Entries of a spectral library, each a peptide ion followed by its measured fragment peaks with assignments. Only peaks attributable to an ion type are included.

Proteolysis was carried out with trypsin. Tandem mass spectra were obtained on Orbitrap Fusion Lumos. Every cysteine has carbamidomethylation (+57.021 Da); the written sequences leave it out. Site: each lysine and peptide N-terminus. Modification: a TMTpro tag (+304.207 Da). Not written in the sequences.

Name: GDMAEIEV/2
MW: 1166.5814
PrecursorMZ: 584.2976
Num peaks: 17
201.086 24 AE internal
215.139 46 EI-CO internal
229.118 239 y2-H2O+
243.133 55 EI internal
247.128 26 y2+
305.214 26 intact tag
362.235 21 b1+
477.262 192 b2+
580.307 25 a3+
608.302 328 b3+
651.345 59 a4+
679.339 449 b4+
780.386 158 a5+
808.381 999 b5+
893.470 28 a6+
921.466 54 b6+
1050.508 15 b7+
Chance of being right: 99%

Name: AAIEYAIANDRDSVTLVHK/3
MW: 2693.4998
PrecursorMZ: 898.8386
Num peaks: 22
305.214 273 intact tag
376.251 429 b1+
447.288 358 b2+
451.320 930 y1+
560.373 312 b3+
588.378 999 y2+
679.905 389 y9++
687.446 298 y3+
689.414 369 b4+
852.478 187 b5+
893.169 450 precursor-NH3+++
923.515 276 b6+
947.991 175 b15++
1003.554 155 y15++
1004.052 213 y15++ M+1
1004.538 381 b16++
1036.601 211 b7+
1054.070 382 b17++
1054.571 601 b17++ M+1
1087.671 174 y7+
1122.598 254 b18++
1160.132 177 y18++
Chance of being right: 99%